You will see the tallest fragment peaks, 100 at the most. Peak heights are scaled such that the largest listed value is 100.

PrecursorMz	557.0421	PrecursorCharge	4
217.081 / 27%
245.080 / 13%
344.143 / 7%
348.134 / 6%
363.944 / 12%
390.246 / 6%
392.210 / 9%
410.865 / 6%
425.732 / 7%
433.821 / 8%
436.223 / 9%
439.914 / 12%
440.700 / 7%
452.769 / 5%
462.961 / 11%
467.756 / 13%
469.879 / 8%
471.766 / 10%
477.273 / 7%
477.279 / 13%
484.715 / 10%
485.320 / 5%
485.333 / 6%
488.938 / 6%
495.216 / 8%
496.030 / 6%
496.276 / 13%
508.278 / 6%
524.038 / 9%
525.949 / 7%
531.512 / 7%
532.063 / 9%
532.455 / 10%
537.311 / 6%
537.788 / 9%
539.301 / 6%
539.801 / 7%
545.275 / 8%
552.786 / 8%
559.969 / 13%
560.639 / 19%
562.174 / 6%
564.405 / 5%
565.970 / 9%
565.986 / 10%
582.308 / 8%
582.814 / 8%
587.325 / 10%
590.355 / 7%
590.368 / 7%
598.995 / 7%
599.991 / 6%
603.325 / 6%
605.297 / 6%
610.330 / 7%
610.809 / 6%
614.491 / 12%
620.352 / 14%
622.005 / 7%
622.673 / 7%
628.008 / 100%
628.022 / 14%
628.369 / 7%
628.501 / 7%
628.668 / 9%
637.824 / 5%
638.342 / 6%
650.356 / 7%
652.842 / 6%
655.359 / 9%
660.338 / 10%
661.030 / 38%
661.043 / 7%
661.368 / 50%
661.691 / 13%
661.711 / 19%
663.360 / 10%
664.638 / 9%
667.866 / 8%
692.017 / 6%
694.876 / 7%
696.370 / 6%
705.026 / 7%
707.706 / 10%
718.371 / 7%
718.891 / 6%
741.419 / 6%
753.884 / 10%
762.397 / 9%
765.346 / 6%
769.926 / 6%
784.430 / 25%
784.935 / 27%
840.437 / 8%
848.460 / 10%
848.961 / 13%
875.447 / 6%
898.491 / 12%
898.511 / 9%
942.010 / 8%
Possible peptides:
1) DEVSVQHIREELAELSRKS | confident
Mods: none | Error: -2.5 ppm | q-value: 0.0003 | Protein: Tetratricopeptide repeat protein 19, mitochondrial (Ttc19, Q8CC21) | Location: 343-361 | Neutral mass: 2224.139 Da | Stretches of unproven order: D1-E2, H7-I8, R9-L12, R17-S19
Ion assignments:
217.081 → a2
245.080 → b2
344.143 → b3
390.246 → y3
439.914 → y11^3
477.279 → y4
485.320 → int(LSRK)
496.030 → y17^4
496.276 → y17^4 isotope
508.278 → y9-NH3^2
552.786 → parent-NH3^4
565.970 → y14^3
590.368 → y5
598.995 → y15^3
628.008 → y16^3
650.356 → y11-H2O^2
661.030 → y17^3
661.368 → y17^3 isotope
718.371 → b12^2
753.884 → b13^2
784.430 → y13^2
784.935 → y13^2 isotope
848.460 → y14^2
848.961 → y14^2 isotope

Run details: Species sampled: Mus musculus. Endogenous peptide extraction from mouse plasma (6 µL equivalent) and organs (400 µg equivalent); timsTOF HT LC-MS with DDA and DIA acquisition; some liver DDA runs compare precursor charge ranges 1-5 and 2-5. The sample: material: hippocampus; extract: endogenous peptide extract. No digest: the peptides were measured without adding a protease. Spectra from timsTOF HT.